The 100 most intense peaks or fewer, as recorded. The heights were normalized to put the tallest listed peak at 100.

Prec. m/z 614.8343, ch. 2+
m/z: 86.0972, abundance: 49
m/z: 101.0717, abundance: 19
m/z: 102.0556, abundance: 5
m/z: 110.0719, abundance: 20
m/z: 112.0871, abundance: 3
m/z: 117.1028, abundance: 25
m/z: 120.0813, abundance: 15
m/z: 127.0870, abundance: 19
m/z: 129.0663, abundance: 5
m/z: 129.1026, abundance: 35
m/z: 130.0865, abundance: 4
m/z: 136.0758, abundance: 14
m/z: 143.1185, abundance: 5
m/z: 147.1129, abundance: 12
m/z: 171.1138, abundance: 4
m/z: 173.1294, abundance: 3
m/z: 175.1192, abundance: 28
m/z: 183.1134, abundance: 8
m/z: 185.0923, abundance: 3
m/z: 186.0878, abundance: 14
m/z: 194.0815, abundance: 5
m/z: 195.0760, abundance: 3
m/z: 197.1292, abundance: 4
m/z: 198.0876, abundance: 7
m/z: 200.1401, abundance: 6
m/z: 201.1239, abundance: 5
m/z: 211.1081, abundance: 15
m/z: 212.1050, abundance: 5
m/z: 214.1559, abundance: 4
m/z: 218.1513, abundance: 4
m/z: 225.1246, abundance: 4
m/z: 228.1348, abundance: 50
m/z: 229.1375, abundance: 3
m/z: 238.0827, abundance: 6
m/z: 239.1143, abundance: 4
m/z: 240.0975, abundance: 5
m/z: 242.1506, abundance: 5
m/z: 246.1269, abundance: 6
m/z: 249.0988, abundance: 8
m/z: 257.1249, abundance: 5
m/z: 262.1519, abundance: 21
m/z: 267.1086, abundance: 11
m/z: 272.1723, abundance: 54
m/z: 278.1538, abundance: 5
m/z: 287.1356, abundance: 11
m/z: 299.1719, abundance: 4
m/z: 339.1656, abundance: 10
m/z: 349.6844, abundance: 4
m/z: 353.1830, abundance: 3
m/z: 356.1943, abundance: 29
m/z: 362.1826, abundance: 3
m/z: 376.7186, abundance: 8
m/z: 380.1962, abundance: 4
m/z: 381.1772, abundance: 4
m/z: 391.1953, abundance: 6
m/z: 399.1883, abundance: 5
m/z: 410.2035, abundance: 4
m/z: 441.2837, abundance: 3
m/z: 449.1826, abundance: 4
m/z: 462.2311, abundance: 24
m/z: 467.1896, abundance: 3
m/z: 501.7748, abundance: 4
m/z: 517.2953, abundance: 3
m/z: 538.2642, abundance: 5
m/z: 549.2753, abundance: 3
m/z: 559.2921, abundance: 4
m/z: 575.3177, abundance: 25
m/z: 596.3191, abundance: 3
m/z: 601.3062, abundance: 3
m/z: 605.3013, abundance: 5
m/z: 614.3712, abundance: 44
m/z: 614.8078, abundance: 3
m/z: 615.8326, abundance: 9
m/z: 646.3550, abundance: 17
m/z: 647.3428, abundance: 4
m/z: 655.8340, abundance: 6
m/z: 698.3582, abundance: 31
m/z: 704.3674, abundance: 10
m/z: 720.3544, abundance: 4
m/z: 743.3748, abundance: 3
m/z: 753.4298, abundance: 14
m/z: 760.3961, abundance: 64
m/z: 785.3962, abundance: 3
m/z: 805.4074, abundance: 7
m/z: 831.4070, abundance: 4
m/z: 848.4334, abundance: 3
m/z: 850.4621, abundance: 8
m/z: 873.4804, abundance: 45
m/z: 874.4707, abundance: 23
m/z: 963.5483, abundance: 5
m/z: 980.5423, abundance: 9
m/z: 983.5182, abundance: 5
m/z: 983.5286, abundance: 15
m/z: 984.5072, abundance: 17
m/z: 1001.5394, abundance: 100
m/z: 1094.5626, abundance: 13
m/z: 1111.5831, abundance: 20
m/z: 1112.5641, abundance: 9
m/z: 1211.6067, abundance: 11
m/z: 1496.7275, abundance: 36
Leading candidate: VQQLNALAESR
Match probability: 0.99
Precursor error: -2.5 ppm; Share of listed intensity explained: 49%; From protein: L-glyceraldehyde 3-phosphate reductase (mgrA, A0A7H8UES7); Precursor neutral mass: 1227.654 Da; Order not fixed by the main ion series: V1-Q2
Fragment assignments: {"86.0972": "immonium L/I", "101.0717": "immonium Q", "102.0556": "immonium E", "112.0871": "immonium R-NH3", "175.1192": "y(1)", "186.0878": "internal NA", "200.1401": "a(2)", "211.1081": "b(2)-NH3", "214.1559": "internal QL-CO", "228.1348": "b(2)", "229.1375": "b(2) isotope", "242.1506": "internal QL", "257.1249": "internal QQ", "262.1519": "y(2)", "299.1719": "internal LNA", "339.1656": "b(3)-NH3", "356.1943": "b(3)", "391.1953": "y(3)", "462.2311": "y(4)", "575.3177": "y(5)", "646.3550": "y(6)", "743.3748": "y(7)-NH3", "760.3961": "y(7)", "873.4804": "y(8)", "983.5286": "y(9)-H2O", "984.5072": "y(9)-NH3", "1001.5394": "y(9)", "1111.5831": "y(10)-H2O", "1112.5641": "y(10)-NH3"}

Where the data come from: The sample is from Enterobacter cloacae. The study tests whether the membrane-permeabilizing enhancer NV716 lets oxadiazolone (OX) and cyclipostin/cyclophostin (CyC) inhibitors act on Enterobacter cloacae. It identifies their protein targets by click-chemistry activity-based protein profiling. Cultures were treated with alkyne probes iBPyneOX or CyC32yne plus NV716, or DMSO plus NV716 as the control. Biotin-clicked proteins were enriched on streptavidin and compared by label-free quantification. The digest was prepared with trypsin. The instrument used was Q Exactive Plus. Where isotope peaks gave a fragment's charge, it was converted to its singly charged m/z.